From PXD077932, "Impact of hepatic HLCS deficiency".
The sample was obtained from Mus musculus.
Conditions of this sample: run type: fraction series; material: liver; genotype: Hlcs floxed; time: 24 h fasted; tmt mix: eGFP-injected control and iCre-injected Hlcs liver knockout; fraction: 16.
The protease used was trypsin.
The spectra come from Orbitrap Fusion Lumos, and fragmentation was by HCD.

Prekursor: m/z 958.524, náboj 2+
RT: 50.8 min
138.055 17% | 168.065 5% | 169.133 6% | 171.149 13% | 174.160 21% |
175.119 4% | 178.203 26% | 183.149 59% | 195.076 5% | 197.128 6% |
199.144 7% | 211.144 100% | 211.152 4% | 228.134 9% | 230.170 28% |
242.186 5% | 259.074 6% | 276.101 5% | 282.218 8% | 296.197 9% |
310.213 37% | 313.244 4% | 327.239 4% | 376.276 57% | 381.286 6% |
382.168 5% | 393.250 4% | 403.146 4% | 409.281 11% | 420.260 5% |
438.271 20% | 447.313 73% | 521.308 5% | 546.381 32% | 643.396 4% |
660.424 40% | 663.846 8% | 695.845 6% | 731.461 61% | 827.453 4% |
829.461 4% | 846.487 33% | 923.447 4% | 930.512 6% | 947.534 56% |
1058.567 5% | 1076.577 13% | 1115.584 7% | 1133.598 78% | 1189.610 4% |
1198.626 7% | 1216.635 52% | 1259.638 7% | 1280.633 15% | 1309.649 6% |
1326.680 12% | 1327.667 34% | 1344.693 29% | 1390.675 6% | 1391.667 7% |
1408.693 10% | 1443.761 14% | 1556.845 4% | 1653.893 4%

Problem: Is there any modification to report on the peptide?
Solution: Yes, it has oxidation on M7 and a TMT 6/10/11-plex tag on K16.

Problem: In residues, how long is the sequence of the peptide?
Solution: Number of residues: 16.

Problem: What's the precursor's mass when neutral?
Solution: Applying (m/z − 1.00728) × 2 yields 1915.033 Da.

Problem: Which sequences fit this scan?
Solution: VVPLVQM[Oxidation]GETDANVAK[TMT6plex], 99%

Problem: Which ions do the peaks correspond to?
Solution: {"VP-CO internal": 169.133, "a2": 171.149, "PL-CO internal": 183.149, "VP internal": 197.128, "b2": 199.144, "PL internal": 211.144, "VQ internal": 228.134, "whole tag": 230.170, "QM[Oxidation] internal": 276.101, "b3": 296.197, "VPL internal": 310.213, "y1": 376.276, "a4": 381.286, "GETD internal": 403.146, "b4": 409.281, "PLVQ internal": 438.271, "y2": 447.313, "y3": 546.381, "y4-NH3": 643.396, "y4": 660.424, "y11-H2O^2+": 695.845, "y5": 731.461, "y6-NH3": 829.461, "y6": 846.487, "y7-NH3": 930.512, "y7": 947.534, "y8-H2O": 1058.567, "y8": 1076.577, "y9-H2O": 1115.584, "y9": 1133.598, "y10-CH4SO": 1216.635, "y10": 1280.633, "y11-CH4SO": 1344.693, "y11-H2O": 1390.675, "y11-NH3": 1391.667, "y11": 1408.693, "y12-CH4SO": 1443.761, "y13-CH4SO": 1556.845, "y14-CH4SO": 1653.893}